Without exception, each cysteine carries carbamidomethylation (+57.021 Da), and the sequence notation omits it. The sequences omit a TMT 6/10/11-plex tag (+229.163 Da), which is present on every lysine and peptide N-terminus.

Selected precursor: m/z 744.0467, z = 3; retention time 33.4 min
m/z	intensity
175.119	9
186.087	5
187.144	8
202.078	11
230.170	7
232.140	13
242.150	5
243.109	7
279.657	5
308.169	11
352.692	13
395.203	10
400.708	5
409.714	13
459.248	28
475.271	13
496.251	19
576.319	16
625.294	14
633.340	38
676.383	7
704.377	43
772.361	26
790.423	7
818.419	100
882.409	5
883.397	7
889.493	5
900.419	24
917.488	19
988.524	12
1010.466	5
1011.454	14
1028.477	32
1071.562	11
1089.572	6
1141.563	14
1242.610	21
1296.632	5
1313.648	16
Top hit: SSATGANVATLQQFETYGR (0.99)
Modifications: only the fixed ones
Matched intensity: 85%
Bonds covered: 16 of 18
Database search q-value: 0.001
Residues the ladder does not order: S1-A3
Fragment assignments: 818.419 (b7), 704.377 (b6), 633.340 (b5), 1028.477 (y8), 772.361 (y6), 900.419 (y7), 1242.610 (y10), 496.251 (y4), 917.488 (b8), 576.319 (b4), 1313.648 (y11), 1011.454 (y8-NH3), 1141.563 (y9), 625.294 (y5), 232.140 (y2), 475.271 (b3), 988.524 (b9), 1071.562 (b10-H2O), 395.203 (y3), 175.119 (y1), 676.383 (a6), 883.397 (y7-NH3), 790.423 (a7), 243.109 (GAN internal), 230.170 (intact tag), 1089.572 (b10), 186.087 (AN internal), 882.409 (y7-H2O), 1010.466 (y8-H2O), 242.150 (LQ internal), 1296.632 (y11-NH3), 889.493 (a8)

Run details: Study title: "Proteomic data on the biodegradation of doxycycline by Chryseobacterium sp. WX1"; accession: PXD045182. The specimen is from Chryseobacterium sp. P567. Experimental condition: strain: WX1; material: cells; time: 24 h; medium: doxycycline degradation medium. Peptides were generated by digestion with trypsin. Fragment spectra were generated by HCD and measured on Orbitrap Exploris 480.